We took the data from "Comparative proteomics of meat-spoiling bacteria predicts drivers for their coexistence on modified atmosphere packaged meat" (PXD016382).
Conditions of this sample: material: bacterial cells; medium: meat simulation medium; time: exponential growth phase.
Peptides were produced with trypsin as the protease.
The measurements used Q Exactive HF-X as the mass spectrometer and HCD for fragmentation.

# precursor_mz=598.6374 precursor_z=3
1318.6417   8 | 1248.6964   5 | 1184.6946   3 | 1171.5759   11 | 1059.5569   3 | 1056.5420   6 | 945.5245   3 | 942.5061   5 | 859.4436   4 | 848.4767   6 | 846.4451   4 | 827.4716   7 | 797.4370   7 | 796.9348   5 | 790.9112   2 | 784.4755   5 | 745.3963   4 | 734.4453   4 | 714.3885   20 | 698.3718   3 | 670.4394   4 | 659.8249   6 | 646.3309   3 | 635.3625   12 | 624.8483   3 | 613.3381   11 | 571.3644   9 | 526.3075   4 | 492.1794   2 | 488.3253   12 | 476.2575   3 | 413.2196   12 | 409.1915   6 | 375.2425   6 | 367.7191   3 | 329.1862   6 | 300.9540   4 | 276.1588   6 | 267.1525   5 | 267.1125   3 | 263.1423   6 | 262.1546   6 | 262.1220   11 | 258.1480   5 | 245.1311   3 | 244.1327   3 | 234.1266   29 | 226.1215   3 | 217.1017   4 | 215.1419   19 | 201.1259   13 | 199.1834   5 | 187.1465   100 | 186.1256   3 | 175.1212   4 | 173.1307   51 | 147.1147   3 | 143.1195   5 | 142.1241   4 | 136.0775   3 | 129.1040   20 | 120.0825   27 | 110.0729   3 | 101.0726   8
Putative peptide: TINFFDNDLTSLHEK
Probability correct: 0.99
Alternatives: none close
Mods: none
Formula: C80H120N20O27
Monoisotopic mass: 1792.8632 Da
Bonds covered: 13 of 14
Precursor neutral mass: 1792.890 Da
Order taken from the database: T1-I2
Marked peaks: 110.0729 (immonium H), 120.0825 (immonium F), 129.1040 (y1-18), 147.1147 (y1), 187.1465 (a2), 215.1419 (b2), 234.1266 (int NF-28), 258.1480 (y2-18), 262.1220 (int NF), 267.1125 (int HE), 276.1588 (y2), 329.1862 (b3), 409.1915 (int NFF), 413.2196 (y3), 476.2575 (b4), 492.1794 (int FDND), 526.3075 (y4), 613.3381 (y5), 659.8249 (y11^2+), 714.3885 (y6), 827.4716 (y7), 942.5061 (y8), 1056.5420 (y9), 1171.5759 (y10), 1318.6417 (y11)
Another precursor seems to contribute: SLTDKPFGVNVM(ox)LLSR (3+), giving 175.1212 (y1), 201.1259 (b2), 262.1546 (y2), 375.2425 (y3), 488.3253 (y4), 635.3625 (y5), 846.4451 (b8), 848.4767 (y7), 1059.5569 (b10), 1248.6964 (y11)